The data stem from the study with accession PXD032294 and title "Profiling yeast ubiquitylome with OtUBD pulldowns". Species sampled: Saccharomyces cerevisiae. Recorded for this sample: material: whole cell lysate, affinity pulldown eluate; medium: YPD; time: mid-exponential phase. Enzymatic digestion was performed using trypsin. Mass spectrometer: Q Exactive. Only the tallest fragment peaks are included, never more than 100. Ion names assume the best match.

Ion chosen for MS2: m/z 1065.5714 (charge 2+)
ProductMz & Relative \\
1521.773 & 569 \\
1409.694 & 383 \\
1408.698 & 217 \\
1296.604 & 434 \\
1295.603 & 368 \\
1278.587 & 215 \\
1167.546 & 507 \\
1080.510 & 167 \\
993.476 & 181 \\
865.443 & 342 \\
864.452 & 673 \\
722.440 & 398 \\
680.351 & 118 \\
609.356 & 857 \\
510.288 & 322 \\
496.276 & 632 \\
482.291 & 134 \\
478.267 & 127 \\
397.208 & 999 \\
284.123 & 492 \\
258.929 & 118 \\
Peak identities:
m/z 680.351: y6
m/z 864.452: y8
m/z 993.476: y9
m/z 1080.510: y10
m/z 1167.546: y11
m/z 1295.603: y12
m/z 1408.698: y13
m/z 1521.773: y14
m/z 397.208: b4
m/z 510.288: b5
m/z 609.356: b6
m/z 722.440: b7
m/z 1278.587: y12-NH3
m/z 482.291: a5
m/z 284.123: int(PAD)
m/z 496.276: int(PADLV)
m/z 1296.604: y12 isotope
What it could be:
1. IPADLVLLQSSEPSGESFIK - 0.99
Modifications: none
Elemental formula: C96H156N22O32
Cleavages seen: 10 of 19
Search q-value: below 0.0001
Protein match: Phospholipid-transporting ATPase NEO1 (NEO1, P40527)
Species: Saccharomyces cerevisiae
Precursor neutral mass: 2129.128 Da
Stretches of unproven order: I1-D4, P13-S14, G15-K20